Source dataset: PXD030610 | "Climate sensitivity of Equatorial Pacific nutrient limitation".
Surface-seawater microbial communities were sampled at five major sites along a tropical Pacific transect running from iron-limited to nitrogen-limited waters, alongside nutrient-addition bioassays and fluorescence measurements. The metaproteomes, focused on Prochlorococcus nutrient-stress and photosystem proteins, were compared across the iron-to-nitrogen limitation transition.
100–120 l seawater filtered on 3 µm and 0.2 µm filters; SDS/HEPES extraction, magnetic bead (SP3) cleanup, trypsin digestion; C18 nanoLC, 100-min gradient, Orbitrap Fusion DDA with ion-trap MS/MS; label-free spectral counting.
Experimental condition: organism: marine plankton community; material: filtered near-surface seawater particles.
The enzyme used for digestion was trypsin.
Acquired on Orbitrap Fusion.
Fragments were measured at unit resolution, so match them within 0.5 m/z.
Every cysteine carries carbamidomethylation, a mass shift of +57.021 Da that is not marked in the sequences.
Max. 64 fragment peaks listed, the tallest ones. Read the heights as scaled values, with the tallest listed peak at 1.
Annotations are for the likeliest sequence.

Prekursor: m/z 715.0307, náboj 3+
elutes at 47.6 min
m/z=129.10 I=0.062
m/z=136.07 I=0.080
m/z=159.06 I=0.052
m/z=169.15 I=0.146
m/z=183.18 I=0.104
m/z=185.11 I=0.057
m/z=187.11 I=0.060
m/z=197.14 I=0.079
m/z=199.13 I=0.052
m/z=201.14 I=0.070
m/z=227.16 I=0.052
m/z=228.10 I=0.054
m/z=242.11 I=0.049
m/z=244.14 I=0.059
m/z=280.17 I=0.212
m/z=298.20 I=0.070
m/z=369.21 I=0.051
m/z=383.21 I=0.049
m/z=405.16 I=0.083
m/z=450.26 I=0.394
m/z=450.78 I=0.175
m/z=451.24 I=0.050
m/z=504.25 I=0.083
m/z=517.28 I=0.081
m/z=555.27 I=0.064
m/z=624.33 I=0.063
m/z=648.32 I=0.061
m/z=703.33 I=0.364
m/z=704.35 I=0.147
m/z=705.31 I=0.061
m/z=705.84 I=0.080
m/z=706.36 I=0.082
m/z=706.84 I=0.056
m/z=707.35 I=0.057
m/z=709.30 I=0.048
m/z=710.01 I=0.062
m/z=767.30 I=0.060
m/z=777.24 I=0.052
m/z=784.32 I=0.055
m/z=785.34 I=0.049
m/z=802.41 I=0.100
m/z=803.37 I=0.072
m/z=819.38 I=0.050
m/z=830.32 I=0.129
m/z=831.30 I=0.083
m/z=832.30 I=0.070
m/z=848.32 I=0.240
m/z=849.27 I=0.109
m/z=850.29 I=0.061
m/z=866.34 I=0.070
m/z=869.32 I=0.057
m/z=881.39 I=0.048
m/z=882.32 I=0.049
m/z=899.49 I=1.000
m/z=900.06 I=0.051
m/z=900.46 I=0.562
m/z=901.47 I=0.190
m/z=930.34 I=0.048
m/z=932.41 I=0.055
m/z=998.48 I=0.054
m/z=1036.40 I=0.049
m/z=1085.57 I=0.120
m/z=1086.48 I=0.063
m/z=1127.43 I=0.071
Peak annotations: b2-H2O 187.11, b4 405.16, y9++ 450.26, b5 504.25, y5 517.28, y13++ 648.32, y7 703.33, y7 M+1 704.35, b8 777.24, y8 802.41, b9-H2O 830.32, b9-H2O M+1 831.30, b9 848.32, b9 M+1 849.27, y9 899.49, b19++ 900.06, y10 998.48, y11 1085.57, y11 M+1 1086.48, b12-H2O 1127.43
Best hit: GM[Oxidation]EAVDTGAPISVPVGEATLGR
Est. probability: 0.90
Formula: C90H151N25O33S; Precursor mass error: +3.5 ppm; Matched intensity: 48%; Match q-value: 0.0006; Measured neutral mass: 2142.070 Da; Order not fixed by the main ion series: G1-A4, D6-G8, P10-I11, G16-E17, A18-T19, L20-R22